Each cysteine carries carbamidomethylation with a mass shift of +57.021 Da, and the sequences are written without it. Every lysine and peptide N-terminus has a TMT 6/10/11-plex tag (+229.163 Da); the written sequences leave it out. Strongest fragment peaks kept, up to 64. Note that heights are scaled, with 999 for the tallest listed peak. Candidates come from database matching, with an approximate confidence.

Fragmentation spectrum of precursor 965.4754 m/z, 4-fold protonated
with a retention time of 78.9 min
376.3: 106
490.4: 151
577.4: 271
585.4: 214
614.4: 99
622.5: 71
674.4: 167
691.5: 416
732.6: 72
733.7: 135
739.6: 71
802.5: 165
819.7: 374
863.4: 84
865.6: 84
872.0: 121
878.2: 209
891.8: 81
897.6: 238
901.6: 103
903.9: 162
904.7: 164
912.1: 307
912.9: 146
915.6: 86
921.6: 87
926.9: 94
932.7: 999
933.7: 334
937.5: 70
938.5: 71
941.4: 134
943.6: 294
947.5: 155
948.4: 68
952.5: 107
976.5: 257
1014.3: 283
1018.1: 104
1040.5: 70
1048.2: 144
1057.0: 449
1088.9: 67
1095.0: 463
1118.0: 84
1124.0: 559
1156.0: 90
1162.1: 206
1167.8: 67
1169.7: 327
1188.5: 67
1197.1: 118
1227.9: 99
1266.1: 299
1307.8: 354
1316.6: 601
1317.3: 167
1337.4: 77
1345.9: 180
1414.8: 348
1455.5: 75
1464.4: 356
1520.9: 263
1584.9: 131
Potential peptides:
1. DHNDAEEEPEAGDSVGNVHEGLTPVVIQNSNK: 0.99
Calculated monoisotopic mass: 3857.8710 Da; Mass error: +0.4 ppm; Bonds covered: 18 of 31; Source protein: Zinc finger and BTB domain-containing protein 41 (ZBTB41, Q5SVQ8); Location: 327-358; Stretches of unproven order: D1-N3, D4-E7, E10-A11, G12-S14, N17-V18, H19-L22, P24-V25
Peak identities:
* 932.7 = y6+
* 1316.6 = b23++
* 1124.0 = b30+++
* 1095.0 = b29+++
* 1057.0 = b28+++
* 691.5 = y4+
* 819.7 = y5+
* 1464.4 = b26++
* 1307.8 = b23-H2O++
* 1414.8 = b25++
* 933.7 = y6+ 13C
* 1169.7 = b8+
* 1266.1 = b22++
* 577.4 = y3+
* 1520.9 = b27++
* 897.6 = y24+++
* 585.4 = b8++
* 1162.1 = b31+++
* 1345.9 = y24++
* 674.4 = y4-NH3+
* 802.5 = y5-NH3+
* 490.4 = y2+
* 1048.2 = b18++
* 941.4 = b16++
* 1584.9 = b28++
* 1197.1 = y21++
* 376.3 = y1+
* 1018.1 = y17++
* 614.4 = y9++
* 1227.9 = y9+
* 915.6 = y6-NH3+
* 865.6 = y23+++
* 863.4 = b14++
* 1455.5 = b26-H2O++
* 1040.5 = b7+
* 1088.9 = y29+++
* 1188.5 = y21-H2O++

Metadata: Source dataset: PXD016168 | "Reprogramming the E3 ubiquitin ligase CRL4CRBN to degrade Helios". The sample was taken from Homo sapiens. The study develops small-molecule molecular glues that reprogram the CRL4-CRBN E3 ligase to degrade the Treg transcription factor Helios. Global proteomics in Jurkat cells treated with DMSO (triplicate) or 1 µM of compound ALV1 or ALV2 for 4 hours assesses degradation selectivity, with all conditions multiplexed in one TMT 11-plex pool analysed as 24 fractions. Sample details: run type: fraction series; strain: Jurkat; material: cells; health: T-cell acute lymphoblastic leukemia cell line; time: 4 hours; tmt channels: vehicle (DMSO) x3, ALV1 1 µM, ALV2 1 µM; fraction: 18. Digestion of the proteins employed trypsin. Spectra from Orbitrap Fusion Lumos, fragmentation method CID. Fragment m/z values are accurate only to about 0.5.